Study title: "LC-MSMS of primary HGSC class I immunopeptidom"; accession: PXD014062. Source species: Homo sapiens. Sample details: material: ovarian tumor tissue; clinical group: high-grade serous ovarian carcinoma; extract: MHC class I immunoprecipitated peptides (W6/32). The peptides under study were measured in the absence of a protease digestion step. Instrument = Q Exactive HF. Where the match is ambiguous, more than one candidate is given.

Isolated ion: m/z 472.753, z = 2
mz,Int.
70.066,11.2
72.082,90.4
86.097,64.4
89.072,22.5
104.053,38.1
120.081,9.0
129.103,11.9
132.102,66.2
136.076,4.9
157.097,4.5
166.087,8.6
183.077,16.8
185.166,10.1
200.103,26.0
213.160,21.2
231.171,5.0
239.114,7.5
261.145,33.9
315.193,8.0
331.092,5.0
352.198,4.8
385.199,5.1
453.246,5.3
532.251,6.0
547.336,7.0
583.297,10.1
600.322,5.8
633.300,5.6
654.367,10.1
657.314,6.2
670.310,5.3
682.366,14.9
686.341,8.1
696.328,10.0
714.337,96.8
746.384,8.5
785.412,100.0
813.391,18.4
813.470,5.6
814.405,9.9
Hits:
1. MPRNGTGVL (0.99)
Elemental formula: C39H69N13O12S
Monoisotopic mass: 943.4909 Da
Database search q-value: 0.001
Source protein: ATP-dependent RNA helicase DDX18 (DDX18, Q9NVP1)
Protein positions: 247-255
Assignments: Imm-P at 70.066; Imm-V at 72.082; Imm-L/I at 86.097; Imm-M at 104.053; int GV-CO at 129.103; y1 at 132.102; int GV at 157.097; y2-H2O at 213.160; y2 at 231.171; b3 at 385.199; int PRNGTG at 583.297; b6 at 657.314; a7 at 686.341; b7-H2O at 696.328; b7 at 714.337